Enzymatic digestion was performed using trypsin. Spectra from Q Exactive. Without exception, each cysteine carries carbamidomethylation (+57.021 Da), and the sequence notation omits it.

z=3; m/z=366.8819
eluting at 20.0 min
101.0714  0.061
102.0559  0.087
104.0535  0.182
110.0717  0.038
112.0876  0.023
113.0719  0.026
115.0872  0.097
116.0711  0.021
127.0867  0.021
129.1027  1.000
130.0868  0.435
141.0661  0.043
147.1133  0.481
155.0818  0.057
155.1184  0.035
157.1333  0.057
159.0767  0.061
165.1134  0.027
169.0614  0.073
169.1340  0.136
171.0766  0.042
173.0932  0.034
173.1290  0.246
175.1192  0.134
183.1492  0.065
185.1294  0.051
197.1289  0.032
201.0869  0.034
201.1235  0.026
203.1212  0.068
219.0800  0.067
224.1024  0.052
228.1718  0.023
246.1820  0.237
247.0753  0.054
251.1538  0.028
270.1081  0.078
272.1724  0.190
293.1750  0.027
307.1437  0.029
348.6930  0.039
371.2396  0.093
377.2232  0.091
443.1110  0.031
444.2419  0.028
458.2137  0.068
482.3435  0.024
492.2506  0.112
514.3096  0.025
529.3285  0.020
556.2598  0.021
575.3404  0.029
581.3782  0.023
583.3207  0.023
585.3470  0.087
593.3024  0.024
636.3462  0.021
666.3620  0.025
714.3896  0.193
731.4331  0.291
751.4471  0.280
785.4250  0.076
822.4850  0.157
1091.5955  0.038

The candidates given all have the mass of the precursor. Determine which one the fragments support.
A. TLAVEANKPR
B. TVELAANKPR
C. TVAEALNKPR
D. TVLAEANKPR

The answer is D, TVLAEANKPR.

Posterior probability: 0.99
Ions assigned: y(1) at 175.1192; y(2) at 272.1724; y(4) at 514.3096; y(5) at 585.3470; y(5)++ at 293.1750; y(6) at 714.3896; y(7) at 785.4250; b(2) at 201.1235; y(6)-H2O++ at 348.6930; a(2) at 173.1290; immonium E at 102.0559; immonium R-NH3 at 112.0876